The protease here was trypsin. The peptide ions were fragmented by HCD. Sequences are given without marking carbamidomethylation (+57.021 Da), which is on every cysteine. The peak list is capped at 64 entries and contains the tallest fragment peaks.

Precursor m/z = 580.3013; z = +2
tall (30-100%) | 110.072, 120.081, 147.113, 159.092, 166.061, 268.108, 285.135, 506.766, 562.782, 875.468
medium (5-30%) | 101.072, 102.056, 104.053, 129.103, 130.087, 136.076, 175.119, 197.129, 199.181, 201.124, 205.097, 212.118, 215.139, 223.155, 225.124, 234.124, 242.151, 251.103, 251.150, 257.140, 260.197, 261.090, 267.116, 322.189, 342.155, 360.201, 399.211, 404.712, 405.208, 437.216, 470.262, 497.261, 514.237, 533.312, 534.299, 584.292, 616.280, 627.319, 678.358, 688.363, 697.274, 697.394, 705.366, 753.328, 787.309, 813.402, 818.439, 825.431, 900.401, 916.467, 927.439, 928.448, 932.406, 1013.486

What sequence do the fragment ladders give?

The neutral mass of the precursor (m/z 580.3013, 2+) is 1158.588 Da.

For the y series, read from the C-terminus and start from water plus a proton (19.018):
y1 147.113: +128.095 = K
y2 260.197: +113.084 = L/I
y4 533.312: +273.115 = a gap that fits C(+57.02) + L/I, or S + W (order open)
y6 705.366: +172.054 = a gap that fits D + G (order open)
y7 818.439: +113.073 = L/I
y8 875.468: +57.029 = G
Between the last y ion and the whole peptide (MH+): 284.13 = a gap that fits F + H (order open)

b series | from N-terminus | start H+ (1.007):
b2 285.135: +284.128 = a gap that fits F + H (order open)
b3 342.155: +57.020 = G
b? 787.309: +445.154 = an unassigned stretch
b? 900.401: +113.092 = L/I
b? 1013.486: +113.085 = L/I
From: last b ion; to: whole peptide (MH+ - H2O); difference: 128.10 = K

Between the cleavages of b 787.309 and y 533.312, by the precursor mass: 160.02 = C(+57.02)

Reading, N- to C-terminus: <284.128>GL<172.054>CLLK (unresolved stretches are given as masses). Each L may be isoleucine.

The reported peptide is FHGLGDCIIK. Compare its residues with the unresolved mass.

284.128 = FH (calculated 284.127)
172.054 = GD (calculated 172.048)
Calculated mass 1158.586 Da; observed 1158.588 Da.

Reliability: 99%
What each peak is: {"110.072": "immonium H", "120.081": "immonium F", "129.103": "y1-H2O", "130.087": "y1-NH3", "147.113": "y1", "257.140": "a2", "260.197": "y2", "285.135": "b2", "342.155": "b3", "506.766": "y9 2+", "533.312": "y4", "705.366": "y6", "787.309": "b7", "818.439": "y7", "875.468": "y8", "900.401": "b8", "1013.486": "b9"}